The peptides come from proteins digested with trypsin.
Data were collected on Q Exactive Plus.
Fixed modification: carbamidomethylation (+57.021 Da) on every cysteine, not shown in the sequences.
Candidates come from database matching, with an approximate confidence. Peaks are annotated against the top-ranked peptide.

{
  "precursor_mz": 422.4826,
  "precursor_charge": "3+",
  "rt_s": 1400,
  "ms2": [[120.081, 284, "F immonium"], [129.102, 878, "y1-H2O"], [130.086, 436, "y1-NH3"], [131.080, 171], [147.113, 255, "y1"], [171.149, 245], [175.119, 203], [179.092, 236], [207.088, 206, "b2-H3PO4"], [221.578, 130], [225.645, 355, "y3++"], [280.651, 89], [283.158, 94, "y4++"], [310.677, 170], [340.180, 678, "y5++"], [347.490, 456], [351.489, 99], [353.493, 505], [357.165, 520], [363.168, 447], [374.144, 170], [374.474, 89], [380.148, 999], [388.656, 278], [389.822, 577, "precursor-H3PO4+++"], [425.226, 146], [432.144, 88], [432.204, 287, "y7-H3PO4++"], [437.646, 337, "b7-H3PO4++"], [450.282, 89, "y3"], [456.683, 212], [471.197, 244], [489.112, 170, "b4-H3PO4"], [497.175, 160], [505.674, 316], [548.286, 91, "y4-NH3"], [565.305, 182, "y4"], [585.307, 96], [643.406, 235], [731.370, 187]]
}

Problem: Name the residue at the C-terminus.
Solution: Residue: lysine (K).

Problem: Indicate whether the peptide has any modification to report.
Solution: Yes, the peptide carries phosphorylation on S1 and phosphorylation on S3.

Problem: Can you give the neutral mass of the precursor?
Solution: Result 1264.426 Da; calc: (m/z − 1.00728) × 3.

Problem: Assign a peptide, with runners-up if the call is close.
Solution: S(ph)HS(ph)DNDRFK, very strong

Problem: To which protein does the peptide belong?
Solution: Serine/arginine-rich splicing factor 10 (SRSF10, O75494), residues 158 to 166.

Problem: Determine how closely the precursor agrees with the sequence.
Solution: The m/z calculates to 422.4831, so the error is -1.2 ppm.

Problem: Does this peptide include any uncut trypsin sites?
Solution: Count: 1. Location: after R7.

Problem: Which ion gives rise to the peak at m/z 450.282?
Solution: m/z 450.282 is due to y3, that is, the last 3 residues (RFK), charge 1+.